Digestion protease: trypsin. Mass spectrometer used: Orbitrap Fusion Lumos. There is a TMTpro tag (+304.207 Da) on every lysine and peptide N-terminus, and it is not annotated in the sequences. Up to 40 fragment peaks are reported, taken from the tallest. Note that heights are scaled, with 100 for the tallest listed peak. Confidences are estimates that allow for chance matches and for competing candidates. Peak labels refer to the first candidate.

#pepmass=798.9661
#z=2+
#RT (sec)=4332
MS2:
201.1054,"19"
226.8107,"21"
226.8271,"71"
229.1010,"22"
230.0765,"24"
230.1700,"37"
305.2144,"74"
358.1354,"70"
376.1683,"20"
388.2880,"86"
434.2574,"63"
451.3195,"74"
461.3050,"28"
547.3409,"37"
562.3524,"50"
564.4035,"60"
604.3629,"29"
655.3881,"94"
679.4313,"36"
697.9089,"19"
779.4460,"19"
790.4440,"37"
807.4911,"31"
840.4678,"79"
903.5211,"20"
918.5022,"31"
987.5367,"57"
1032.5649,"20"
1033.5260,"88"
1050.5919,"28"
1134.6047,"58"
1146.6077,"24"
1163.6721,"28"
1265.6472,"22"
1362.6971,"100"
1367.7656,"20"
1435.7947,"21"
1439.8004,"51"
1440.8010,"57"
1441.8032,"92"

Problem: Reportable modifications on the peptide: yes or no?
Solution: No, none to report.

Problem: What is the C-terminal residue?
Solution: Lysine (K)

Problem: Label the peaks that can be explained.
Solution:
mz,ion
451.32,y(1)+
564.40,y(2)+
679.43,y(3)+
807.49,y(4)+
1050.59,y(6)+
1163.67,y(7)+
434.26,b(1)+
547.34,b(2)+
604.36,b(3)+
790.44,b(4)+
918.50,b(5)+
1033.53,b(6)+
1146.61,b(7)+
305.21,whole tag

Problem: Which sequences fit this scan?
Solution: ELGWQDIK (secure)

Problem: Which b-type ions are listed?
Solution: b1, b2, b3, b4, b5, b6 and b7.

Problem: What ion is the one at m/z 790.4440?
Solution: At m/z 790.4440 the ion is b(4)+, which denotes the first 4 residues (ELGW), charge 1+.